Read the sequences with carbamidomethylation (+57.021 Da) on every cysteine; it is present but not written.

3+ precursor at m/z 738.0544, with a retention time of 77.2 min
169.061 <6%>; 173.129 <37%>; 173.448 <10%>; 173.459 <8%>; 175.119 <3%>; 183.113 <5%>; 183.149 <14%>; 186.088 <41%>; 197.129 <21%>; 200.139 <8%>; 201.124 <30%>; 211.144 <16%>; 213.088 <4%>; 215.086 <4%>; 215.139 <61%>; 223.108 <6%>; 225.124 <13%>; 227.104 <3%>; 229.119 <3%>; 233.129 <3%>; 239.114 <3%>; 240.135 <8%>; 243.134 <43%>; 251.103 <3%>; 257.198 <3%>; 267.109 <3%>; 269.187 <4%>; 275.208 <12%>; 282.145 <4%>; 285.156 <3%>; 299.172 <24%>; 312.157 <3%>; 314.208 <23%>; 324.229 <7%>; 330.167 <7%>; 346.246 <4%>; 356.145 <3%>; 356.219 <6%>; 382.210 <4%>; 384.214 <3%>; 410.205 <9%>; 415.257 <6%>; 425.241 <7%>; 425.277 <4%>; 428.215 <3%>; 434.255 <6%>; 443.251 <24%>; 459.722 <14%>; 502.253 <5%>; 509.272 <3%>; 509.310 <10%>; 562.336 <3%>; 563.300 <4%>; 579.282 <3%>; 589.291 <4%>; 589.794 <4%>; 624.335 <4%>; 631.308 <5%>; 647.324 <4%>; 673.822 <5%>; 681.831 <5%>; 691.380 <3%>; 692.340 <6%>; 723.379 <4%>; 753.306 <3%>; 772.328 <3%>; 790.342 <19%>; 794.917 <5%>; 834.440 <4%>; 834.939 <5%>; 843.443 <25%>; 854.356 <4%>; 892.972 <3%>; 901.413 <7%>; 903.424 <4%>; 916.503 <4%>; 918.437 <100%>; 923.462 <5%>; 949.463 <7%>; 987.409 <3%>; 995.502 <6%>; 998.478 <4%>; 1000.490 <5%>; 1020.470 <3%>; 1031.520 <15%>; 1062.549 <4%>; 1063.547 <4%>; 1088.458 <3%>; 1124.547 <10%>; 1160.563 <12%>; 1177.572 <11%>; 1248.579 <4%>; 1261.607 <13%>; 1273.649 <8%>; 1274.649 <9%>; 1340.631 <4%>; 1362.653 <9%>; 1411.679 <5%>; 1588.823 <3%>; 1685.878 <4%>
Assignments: y2 275.208 | y3 346.246 | y4 509.310 | y8 995.502 | y9 1124.547 | y10 1261.607 | y10 2+ 631.308 | y11 1362.653 | y11 2+ 681.831 | y14 1685.878 | y14 2+ 843.443 | y15 2+ 892.972 | b2 243.134 | b4 428.215 | b6 624.335 | b14 1588.823 | b14 2+ 794.917 | y2-H2O 257.198 | y14-H2O 2+ 834.440 | b2-H2O 225.124 | b3-H2O 282.145 | b4-H2O 410.205 | b5-H2O 509.272 | a2 215.139 | int(GQV) 285.156 | int(IGQ) 299.172 | int(PLL) 324.229 | int(GQVP) 382.210 | int(PLLT) 425.277 | int(PLLTH) 562.336 | int(PLLTHE) 691.380 | y14-H2O 2+ 13C 834.939
Candidate: EIGQVPLLTHEEEIDYAKK
Confidence in the match: 0.98
Next best: none
Calculated monoisotopic mass: 2211.1423 Da
Matched intensity: 33%
Bond coverage: 12 of 18
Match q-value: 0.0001
Protein: RNA polymerase sigma factor SigA (rpoD, D5RBS4)
Location: 154-172
Precursor neutral mass: 2211.141 Da
Likely also present: SILEIPEEEMRK/2 at m/z 737.38, with b2 201.124 | b3 314.208 | y3 434.255 | b4 443.251 | y4 563.300 | y5 692.340 | y7 918.437 | y8 1031.520 | y9 1160.563 | y10 1273.649

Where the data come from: The origin of the sample is Fusobacterium nucleatum subsp. nucleatum ATCC 23726. Sample conditions: strain: ATCC 23726; material: cells; genome: NZ_CP028109.1. Digestion protease: trypsin. Fragmentation was carried out by HCD, with Orbitrap Fusion as the instrument.